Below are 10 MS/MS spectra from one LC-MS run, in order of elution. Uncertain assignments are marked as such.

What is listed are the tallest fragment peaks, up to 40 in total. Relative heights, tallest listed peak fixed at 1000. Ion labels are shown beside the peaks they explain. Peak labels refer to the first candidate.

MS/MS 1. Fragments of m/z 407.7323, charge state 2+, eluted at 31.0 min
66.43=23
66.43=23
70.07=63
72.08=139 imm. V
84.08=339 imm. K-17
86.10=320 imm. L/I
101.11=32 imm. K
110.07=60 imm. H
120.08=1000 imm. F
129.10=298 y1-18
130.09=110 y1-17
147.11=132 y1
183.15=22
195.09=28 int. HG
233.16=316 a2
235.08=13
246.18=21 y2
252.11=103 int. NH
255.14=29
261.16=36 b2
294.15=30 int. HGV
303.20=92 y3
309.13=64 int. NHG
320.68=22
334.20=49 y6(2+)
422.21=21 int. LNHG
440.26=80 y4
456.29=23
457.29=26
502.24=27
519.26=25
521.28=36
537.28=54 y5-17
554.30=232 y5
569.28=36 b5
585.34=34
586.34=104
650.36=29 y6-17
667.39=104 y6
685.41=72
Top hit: FLNHGVK
ID confidence: 0.99
Could also be: none in contention

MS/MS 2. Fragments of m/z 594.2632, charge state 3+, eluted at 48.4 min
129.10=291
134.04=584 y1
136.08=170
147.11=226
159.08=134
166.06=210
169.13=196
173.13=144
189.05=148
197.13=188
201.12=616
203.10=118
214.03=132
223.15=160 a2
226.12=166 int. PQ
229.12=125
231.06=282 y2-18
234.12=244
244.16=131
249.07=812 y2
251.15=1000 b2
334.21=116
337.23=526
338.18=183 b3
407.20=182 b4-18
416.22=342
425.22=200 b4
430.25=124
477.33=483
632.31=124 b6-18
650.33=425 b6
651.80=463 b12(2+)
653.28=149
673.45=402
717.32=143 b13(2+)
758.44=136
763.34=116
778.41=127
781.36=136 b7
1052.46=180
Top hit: LHSSPQMAAQHNMVDD
ID confidence: 0.99
Could also be: none in contention

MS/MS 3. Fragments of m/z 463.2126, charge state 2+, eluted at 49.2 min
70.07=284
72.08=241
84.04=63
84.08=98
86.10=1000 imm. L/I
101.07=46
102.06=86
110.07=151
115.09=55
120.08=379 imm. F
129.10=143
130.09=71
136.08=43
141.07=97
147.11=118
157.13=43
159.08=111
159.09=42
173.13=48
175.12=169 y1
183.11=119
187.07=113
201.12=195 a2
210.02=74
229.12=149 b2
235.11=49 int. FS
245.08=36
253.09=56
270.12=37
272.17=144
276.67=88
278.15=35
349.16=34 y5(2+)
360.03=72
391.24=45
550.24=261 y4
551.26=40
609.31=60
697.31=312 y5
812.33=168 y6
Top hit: LDFSC[Propionamide]NR
ID confidence: 0.60
Could also be: none in contention

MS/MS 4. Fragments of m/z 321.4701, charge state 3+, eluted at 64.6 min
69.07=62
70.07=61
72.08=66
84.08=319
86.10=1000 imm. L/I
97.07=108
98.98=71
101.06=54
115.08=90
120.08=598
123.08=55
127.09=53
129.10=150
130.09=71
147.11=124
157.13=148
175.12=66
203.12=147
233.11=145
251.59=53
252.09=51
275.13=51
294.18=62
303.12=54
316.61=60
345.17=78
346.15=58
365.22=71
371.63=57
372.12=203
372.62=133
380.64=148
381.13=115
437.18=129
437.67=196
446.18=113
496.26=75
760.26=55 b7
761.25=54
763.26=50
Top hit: EEGEGEEAL
ID confidence: 0.35
Could also be: none in contention

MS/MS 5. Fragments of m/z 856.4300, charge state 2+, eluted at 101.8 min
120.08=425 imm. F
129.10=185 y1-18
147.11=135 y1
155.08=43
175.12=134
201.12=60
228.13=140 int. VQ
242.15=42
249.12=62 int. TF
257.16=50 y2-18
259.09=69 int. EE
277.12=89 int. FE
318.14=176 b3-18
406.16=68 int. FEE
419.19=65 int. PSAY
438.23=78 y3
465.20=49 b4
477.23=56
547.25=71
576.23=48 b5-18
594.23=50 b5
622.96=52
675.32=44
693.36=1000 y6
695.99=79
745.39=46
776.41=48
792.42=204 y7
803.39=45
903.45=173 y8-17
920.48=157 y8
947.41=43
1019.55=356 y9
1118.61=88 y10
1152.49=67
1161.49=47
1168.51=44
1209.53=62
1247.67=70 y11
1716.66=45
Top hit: STFEEVVQVPSAYQK
ID confidence: 0.99
Could also be: none in contention

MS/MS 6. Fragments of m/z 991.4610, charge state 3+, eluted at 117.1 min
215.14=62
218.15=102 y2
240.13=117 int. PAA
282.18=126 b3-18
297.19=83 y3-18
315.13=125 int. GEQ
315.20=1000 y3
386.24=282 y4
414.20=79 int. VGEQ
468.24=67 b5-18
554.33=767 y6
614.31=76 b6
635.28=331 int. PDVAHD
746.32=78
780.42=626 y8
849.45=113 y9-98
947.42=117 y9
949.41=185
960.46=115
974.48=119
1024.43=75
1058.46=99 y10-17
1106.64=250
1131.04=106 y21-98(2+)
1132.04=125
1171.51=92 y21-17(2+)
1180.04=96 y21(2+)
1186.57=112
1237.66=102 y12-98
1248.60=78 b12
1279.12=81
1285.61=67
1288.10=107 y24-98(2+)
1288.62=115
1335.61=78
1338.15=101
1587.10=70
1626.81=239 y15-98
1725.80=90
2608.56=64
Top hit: LSVGEQPDVAHDPYEFLQS[Phospho]PEPAAPAK
ID confidence: 0.90
Could also be: none in contention

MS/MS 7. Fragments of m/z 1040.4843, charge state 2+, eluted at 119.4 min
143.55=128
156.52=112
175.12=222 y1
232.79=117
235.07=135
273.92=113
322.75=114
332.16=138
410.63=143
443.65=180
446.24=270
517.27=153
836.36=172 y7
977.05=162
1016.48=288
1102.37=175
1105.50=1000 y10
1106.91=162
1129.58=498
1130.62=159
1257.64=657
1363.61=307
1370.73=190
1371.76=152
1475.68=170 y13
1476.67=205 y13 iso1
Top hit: LC[Carbamidomethyl]PSFLQEPATPC[Propionamide]AFGDR
ID confidence: 0.35
Could also be: none in contention

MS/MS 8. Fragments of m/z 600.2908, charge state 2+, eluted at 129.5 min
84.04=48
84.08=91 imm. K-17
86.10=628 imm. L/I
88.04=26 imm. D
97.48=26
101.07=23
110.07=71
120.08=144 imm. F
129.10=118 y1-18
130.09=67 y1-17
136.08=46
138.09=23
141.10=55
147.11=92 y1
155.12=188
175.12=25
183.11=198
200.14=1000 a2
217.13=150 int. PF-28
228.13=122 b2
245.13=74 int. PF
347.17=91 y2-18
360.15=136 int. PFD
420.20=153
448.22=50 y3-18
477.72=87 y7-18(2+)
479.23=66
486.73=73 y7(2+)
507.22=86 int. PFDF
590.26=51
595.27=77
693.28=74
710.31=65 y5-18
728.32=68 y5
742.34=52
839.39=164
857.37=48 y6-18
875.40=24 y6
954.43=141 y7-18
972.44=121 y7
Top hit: NLPFDFTW[Dioxidation]K
ID confidence: 0.90
Could also be: none in contention

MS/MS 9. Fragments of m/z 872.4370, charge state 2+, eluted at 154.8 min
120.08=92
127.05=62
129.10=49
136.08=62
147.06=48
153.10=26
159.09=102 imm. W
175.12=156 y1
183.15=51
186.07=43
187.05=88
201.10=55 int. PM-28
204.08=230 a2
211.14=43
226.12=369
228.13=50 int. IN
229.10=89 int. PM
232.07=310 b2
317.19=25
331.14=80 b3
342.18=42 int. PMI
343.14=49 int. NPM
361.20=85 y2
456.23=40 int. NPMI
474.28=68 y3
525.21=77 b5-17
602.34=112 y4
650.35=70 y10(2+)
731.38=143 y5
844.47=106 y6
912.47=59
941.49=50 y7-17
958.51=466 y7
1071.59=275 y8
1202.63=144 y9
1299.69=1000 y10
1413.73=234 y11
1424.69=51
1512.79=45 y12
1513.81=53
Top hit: GC[Propionamide]VNPMINIEQLWR
ID confidence: 0.75
Could also be: none in contention

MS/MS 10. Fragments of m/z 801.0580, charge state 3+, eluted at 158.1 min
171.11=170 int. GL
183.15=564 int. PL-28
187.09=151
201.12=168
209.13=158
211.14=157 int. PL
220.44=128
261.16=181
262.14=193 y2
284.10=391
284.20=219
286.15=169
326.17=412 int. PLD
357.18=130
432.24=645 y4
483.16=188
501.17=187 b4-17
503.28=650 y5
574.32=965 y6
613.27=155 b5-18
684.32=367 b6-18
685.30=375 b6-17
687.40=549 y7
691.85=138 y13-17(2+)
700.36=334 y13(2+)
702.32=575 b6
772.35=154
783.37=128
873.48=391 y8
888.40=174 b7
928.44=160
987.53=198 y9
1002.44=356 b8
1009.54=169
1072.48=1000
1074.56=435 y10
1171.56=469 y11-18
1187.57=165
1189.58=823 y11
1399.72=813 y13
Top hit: QC[Propionamide]NTLAWNPLDSNWLAAGLDK
ID confidence: 0.70
Could also be: none in contention

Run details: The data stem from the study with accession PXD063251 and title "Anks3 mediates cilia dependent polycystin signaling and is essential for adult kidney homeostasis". The sample material stems from Mus musculus. Enzymatic digestion was performed using trypsin. Mass spectrometer: Q Exactive Plus.